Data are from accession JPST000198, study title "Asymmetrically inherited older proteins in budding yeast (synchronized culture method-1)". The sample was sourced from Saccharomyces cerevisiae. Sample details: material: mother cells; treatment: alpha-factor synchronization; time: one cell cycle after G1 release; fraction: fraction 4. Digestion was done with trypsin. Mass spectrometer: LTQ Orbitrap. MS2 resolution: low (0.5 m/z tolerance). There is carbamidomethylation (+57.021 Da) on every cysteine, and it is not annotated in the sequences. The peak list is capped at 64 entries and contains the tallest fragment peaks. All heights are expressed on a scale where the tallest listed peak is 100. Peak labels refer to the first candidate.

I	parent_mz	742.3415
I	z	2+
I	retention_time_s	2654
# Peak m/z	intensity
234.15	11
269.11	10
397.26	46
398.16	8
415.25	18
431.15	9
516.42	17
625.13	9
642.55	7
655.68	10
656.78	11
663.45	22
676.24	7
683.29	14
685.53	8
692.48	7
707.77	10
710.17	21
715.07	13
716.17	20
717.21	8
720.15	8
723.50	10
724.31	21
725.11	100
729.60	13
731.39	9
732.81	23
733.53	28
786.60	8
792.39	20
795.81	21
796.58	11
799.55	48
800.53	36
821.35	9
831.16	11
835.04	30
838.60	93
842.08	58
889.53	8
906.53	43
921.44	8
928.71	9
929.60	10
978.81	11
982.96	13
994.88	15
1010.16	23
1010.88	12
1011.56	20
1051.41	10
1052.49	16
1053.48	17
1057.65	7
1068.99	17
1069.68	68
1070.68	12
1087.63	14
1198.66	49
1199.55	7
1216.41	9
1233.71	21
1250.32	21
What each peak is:
| m/z | ion |
|---|---|
| 269.11 | b3-NH3 |
| 415.25 | b4 |
| 516.42 | y4 |
| 663.45 | y5 |
| 676.24 | y11-H2O++ |
| 685.53 | y11++ |
| 692.48 | b6 |
| 733.53 | precursor-H2O++ |
| 792.39 | y6 |
| 821.35 | b7 |
| 889.53 | y7-NH3 |
| 906.53 | y7 |
| 1053.48 | a9 |
| 1069.68 | y8 |
| 1070.68 | y8 iso1 |
| 1198.66 | y9 |
| 1199.55 | y9 iso1 |
Proposed sequence: NGNEYNEFLYSK(+6) - 0.99
Chemical formula: C60[13C]6H92N16O23
Precursor error: -2.6 ppm
Organism: Saccharomyces cerevisiae
Residues the ladder does not order: G2-N3, L9-K12